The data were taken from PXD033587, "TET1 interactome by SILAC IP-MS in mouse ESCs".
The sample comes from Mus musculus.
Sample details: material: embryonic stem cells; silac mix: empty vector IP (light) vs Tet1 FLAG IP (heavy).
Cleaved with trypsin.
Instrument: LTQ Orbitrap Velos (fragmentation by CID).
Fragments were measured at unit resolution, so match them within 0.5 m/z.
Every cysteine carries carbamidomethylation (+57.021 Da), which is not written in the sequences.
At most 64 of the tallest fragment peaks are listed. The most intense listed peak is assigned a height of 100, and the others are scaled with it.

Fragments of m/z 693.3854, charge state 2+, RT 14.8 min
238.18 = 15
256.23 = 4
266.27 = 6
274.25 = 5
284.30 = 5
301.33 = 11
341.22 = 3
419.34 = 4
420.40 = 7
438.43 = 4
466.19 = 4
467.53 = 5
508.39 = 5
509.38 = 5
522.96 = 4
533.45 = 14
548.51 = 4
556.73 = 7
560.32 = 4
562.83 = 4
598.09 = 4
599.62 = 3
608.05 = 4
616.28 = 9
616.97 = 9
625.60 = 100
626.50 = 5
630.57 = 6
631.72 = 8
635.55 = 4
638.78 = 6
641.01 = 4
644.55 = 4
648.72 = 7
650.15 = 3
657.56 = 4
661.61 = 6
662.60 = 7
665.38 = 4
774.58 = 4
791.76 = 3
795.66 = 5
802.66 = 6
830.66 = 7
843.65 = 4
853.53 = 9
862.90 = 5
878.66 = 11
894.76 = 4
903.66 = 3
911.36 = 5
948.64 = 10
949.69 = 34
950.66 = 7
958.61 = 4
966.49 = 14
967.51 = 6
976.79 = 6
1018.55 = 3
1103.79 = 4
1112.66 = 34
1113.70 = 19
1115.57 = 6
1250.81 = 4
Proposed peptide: K(+8)HYASEEIK(+8)EK(+8)
Probability correct: 99%
Lower-ranked matches: none found
Formula: C42[13C]18H96N10[15N]6O20 | Bond coverage: 8 of 10 | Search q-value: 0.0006 | Species: Mus musculus | Observed mass: 1384.756 Da | Residues whose order the peaks leave open: S5-E6, E10-K11
Ions assigned: b2-H2O (256.23); y2-H2O (266.27); b2 (274.25); y2 (284.30); b3-H2O (419.34); b4 (508.39); y4 (533.45); y10^2 (625.60); y5-H2O (644.55); y5 (662.60); y6-NH3 (774.58); b7 (853.53); y7 (878.66); b8-H2O (948.64); y8 (949.69); y8 iso1 (950.66); b8 (966.49); b8 iso1 (967.51); y9 (1112.66); y9 iso1 (1113.70)